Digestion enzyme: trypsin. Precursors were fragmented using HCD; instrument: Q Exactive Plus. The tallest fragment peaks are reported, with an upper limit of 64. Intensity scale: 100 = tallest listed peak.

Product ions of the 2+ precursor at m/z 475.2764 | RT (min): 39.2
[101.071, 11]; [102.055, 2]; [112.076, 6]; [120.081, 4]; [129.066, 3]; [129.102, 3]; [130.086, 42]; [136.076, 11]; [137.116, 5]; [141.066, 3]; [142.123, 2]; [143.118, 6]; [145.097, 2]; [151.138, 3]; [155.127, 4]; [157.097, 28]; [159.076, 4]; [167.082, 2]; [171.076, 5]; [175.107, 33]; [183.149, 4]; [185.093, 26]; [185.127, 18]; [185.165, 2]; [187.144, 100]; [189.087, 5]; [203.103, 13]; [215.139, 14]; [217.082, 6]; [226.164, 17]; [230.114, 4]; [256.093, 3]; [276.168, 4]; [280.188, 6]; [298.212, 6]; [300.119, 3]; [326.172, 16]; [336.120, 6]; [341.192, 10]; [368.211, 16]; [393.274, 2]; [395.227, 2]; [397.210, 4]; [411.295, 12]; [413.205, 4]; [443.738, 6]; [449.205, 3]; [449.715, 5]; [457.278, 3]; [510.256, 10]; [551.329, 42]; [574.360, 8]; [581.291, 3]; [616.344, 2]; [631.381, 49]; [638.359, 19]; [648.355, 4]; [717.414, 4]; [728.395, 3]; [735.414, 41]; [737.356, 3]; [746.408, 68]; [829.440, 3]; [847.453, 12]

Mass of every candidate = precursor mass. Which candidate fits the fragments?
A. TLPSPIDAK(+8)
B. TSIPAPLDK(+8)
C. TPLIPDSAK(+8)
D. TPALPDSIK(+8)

Choice A, TLPSPIDAK(+8).

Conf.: 99%
Matched peaks: y1 +K(+8) (155.127), y2 +A (226.164), y3 +D (341.192), y5 +PI (551.329), y5++ (276.168), y6 +S (638.359), y7 +P (735.414), y7++ (368.211), b2 +TL (215.139), y1-H2O (137.116), a2 (187.144), internal-PID (326.172), internal-LPSP (395.227), internal-PIDA (397.210), internal-SPID (413.205), internal-PSPID (510.256), internal-PSPIDA (581.291)